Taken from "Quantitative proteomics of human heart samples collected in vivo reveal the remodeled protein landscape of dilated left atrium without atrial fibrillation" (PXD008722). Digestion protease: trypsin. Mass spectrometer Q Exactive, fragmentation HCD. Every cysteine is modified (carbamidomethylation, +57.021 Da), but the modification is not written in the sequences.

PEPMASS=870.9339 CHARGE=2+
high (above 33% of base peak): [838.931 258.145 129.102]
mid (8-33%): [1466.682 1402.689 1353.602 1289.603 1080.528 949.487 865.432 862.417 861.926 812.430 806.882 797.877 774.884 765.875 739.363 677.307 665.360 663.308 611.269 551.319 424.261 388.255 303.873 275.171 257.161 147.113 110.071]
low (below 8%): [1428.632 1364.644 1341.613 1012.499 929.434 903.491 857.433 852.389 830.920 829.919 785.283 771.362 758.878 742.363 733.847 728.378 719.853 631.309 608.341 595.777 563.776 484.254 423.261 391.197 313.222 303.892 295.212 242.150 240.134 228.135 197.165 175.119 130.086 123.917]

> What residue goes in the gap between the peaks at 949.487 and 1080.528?
Spacing 131.041 -> methionine (M), residue mass 131.040.

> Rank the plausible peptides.
KALSNM[+15.9949]MHFGGYIQK, probability 0.95

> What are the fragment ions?
110.07 Imm-H | 129.10 y1-H2O | 130.09 y1-NH3 | 147.11 y1 | 242.15 int(IQ) | 257.16 y2-H2O | 258.15 y2-NH3 | 275.17 y2 | 295.21 b3-H2O | 313.22 b3 | 388.26 y3 | 391.20 int(GGYI) | 551.32 y4 | 595.78 b11 2+ | 608.34 y5 | 665.36 y6 | 677.31 b12 2+ | 728.38 b7-CH4SO | 733.85 b13 2+ | 739.36 y13-CH4SO 2+ | 771.36 y13 2+ | 774.88 y14-CH4SO 2+ | 797.88 b14 2+ | 806.88 y14 2+ | 812.43 y7 | 838.93 precursor-CH4SO 2+ | 861.93 precursor-H2O 2+ | 862.42 precursor-NH3 2+ | 865.43 b8-CH4SO | 929.43 b8 | 949.49 y8 | 1012.50 b9-CH4SO | 1080.53 y9 | 1289.60 b12-CH4SO | 1341.61 y11 | 1353.60 b12 | 1364.64 y12-CH4SO | 1402.69 b13-CH4SO | 1428.63 y12 | 1466.68 b13